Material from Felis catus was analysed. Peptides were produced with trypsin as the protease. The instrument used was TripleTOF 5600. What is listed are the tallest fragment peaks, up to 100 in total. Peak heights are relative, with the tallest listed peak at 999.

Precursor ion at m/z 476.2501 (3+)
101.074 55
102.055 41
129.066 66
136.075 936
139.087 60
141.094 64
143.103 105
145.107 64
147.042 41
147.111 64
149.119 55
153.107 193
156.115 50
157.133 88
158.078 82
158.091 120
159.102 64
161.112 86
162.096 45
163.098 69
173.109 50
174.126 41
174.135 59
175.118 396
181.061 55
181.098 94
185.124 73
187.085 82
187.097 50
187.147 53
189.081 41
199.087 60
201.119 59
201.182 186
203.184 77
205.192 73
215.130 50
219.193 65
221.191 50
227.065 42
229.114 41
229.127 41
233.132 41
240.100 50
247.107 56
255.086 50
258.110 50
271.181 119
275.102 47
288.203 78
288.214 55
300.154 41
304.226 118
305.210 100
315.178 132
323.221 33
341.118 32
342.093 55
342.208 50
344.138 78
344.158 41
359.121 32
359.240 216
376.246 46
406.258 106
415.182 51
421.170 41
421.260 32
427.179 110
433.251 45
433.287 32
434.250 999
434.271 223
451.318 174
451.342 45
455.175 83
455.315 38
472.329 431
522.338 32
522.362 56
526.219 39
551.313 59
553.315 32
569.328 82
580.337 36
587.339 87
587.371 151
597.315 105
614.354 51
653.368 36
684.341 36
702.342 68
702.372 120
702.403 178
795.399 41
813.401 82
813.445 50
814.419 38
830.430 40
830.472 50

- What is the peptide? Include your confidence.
  1. [iTRAQ8plex]-EYQDDLALR (confidence 99%)

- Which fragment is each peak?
  434.250 (b1), 136.075 (Imm-Y), 472.329 (y4), 175.118 (y1), 359.240 (y3), 158.091 (y1-NH3), 702.372 (y6), 271.181 (y2-NH3), 406.258 (a1), 597.315 (b2), 305.210 (tag ion), 587.339 (y5), 569.328 (a2), 813.401 (y7-NH3), 288.203 (y2), 415.182 (internal DDLA), 342.208 (y3-NH3), 102.055 (Imm-E), 300.154 (internal DLA), 830.430 (y7)

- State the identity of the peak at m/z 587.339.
  For m/z 587.339, the assignment is y5: the last 5 residues (DLALR), charge 1+.

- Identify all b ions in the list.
  b1 and b2.

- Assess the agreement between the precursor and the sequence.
  Expected m/z 476.2542; deviation -8.5 ppm.